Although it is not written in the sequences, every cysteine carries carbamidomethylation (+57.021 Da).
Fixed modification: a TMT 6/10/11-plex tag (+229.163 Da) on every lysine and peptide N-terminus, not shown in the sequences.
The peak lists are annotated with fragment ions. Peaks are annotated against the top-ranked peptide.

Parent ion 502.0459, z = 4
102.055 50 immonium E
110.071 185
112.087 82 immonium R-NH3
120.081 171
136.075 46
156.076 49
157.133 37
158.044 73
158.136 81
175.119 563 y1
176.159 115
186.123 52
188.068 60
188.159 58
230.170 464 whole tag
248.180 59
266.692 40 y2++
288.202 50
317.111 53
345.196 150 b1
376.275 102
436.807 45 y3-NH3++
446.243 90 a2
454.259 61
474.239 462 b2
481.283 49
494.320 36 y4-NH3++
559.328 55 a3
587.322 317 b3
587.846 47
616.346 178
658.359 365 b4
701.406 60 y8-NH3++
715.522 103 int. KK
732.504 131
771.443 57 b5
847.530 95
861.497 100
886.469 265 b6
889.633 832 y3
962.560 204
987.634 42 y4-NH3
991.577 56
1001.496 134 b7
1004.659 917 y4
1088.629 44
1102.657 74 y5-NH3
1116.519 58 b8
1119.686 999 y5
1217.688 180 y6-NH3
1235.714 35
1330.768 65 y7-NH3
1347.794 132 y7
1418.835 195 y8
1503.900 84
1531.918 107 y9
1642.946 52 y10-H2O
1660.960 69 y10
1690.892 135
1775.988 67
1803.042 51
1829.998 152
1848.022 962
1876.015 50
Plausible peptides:
1. DEIALDDDKKR (confidence 0.99)
PTMs: only the fixed ones | Chemical formula: C78[13C]12H152N19[15N]3O28 | Cleavages seen: 10 of 10 | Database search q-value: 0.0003 | Protein: Dynamin N-terminal domain-containing protein (NEMVEDRAFT_v1g196900, A7RGQ2) | Location: 164-174 | Taxon: Nematostella vectensis | Precursor neutral mass: 2004.154 Da

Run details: The sample analysed here came from Nematostella vectensis. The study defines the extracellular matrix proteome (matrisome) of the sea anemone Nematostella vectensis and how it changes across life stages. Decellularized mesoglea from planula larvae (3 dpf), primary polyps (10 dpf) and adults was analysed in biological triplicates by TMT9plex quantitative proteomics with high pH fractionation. Recorded for this sample: material: decellularized mesoglea (extracellular matrix). The peptides come from proteins digested with trypsin. Which instrument? Q Exactive.